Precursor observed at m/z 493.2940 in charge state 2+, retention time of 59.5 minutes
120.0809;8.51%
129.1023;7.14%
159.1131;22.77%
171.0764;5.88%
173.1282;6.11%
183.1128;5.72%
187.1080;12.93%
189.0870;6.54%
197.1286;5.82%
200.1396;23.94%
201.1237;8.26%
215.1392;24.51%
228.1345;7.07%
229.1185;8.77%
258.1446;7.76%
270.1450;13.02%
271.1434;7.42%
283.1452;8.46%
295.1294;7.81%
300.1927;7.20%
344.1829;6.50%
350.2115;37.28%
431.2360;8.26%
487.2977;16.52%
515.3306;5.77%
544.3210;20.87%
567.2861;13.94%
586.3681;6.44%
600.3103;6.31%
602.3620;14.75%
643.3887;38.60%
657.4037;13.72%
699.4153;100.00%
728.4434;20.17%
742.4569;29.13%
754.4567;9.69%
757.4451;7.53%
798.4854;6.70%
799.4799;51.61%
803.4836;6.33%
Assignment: SVAAILQQR (high)
PTMs: none
Error: +1.8 ppm
Explained intensity: 25%
Bond coverage: 5 of 8
Measured neutral mass: 984.573 Da
Order taken from the database: S1-V2, Q7-R9
Fragment matches: {"y3": 431.2360, "y4": 544.3210, "y5": 657.4037, "y6": 728.4434, "y7": 799.4799, "b2": 187.1080, "b3": 258.1446, "a2": 159.1131}

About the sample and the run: The biological source of the sample is Homo sapiens. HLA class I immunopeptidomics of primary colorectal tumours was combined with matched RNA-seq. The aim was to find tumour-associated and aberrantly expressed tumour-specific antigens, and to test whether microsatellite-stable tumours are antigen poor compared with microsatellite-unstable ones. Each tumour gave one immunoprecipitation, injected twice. The spectra come from peptides that were not subjected to protease digestion. These spectra were measured on Orbitrap Ascend.